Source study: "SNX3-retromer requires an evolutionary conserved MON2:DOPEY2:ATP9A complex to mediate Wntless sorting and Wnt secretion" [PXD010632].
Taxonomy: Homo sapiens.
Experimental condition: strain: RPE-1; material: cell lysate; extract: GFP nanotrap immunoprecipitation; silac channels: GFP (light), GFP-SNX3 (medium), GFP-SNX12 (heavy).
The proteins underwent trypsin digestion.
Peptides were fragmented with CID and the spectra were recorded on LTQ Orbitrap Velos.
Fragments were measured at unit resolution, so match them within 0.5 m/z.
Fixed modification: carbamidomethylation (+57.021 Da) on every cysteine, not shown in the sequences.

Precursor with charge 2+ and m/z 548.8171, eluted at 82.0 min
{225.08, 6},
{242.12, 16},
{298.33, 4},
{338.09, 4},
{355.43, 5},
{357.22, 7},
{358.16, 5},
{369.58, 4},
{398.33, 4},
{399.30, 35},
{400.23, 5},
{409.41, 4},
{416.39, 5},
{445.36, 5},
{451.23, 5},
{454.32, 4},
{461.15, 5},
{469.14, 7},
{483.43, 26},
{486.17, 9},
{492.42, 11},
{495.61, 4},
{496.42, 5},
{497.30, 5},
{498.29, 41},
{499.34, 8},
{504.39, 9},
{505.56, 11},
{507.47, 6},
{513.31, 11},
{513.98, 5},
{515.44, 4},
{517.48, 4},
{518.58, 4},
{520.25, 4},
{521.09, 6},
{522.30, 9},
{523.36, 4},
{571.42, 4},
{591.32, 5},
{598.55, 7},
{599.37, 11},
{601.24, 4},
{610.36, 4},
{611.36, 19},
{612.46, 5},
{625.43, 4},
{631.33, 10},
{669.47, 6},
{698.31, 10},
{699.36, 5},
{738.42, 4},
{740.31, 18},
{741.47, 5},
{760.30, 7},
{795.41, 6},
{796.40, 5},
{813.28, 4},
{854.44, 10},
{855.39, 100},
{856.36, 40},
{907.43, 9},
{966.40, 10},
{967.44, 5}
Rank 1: LQDELVTLR[+10.0083], 99%
PTMs: a heavy SILAC label on R9
Chemical formula: C41[13C]6H83N9[15N]4O16
Calculated monoisotopic mass: 1095.6163 Da
Precursor error: +3.0 ppm
Explained intensity: 63%
Bond coverage: 6 of 8
Fragment matches: b(2)-NH3 225.08; b(2) 242.12; b(3) 357.22; y(3) 399.30; y(3) isotope 400.23; b(4)-NH3 469.14; y(8)-H2O 2+ 483.43; b(4) 486.17; y(8) 2+ 492.42; y(4) 498.29; y(4) isotope 499.34; b(5) 599.37; y(5) 611.36; y(5) isotope 612.46; b(6) 698.31; b(6) isotope 699.36; y(6) 740.31; y(6) isotope 741.47; y(7) 855.39; y(7) isotope 856.36; y(8)-NH3 966.40; y(8)-NH3 isotope 967.44